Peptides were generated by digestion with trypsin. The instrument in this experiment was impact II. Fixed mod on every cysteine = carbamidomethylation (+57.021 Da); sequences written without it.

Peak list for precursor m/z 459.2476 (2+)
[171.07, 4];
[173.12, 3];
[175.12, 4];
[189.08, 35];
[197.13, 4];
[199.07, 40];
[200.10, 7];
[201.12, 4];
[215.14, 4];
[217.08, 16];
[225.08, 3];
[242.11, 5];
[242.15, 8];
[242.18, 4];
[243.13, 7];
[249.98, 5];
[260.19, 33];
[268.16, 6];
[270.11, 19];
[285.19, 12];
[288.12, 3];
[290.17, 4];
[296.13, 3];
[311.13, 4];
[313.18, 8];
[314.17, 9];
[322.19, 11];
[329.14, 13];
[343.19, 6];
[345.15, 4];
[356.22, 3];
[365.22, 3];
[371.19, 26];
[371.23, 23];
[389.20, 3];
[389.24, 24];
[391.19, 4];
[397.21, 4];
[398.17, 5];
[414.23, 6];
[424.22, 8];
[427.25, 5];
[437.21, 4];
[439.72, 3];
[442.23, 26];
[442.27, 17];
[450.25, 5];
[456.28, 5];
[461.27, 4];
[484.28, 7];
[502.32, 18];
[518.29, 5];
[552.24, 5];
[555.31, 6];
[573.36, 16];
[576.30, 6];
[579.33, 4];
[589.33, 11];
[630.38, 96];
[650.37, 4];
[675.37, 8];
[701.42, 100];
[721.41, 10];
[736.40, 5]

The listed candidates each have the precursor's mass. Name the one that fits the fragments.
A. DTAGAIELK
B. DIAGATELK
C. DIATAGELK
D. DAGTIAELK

Candidate A, DTAGAIELK.

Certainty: firm, 99%
Matched peaks: 189.08 is a2, 199.07 is b2-H2O, 215.14 is internal IE-CO, 217.08 is b2, 242.15 is internal GAI, 242.18 is y2-H2O, 243.13 is internal IE, 260.19 is y2, 270.11 is b3-H2O, 288.12 is b3, 313.18 is internal AGAI, 356.22 is internal IEL, 371.19 is internal GAIE, 371.23 is y3-H2O, 389.24 is y3, 398.17 is b5-H2O, 450.25 is parent-H2O(2+), 502.32 is y4, 573.36 is y5, 630.38 is y6, 701.42 is y7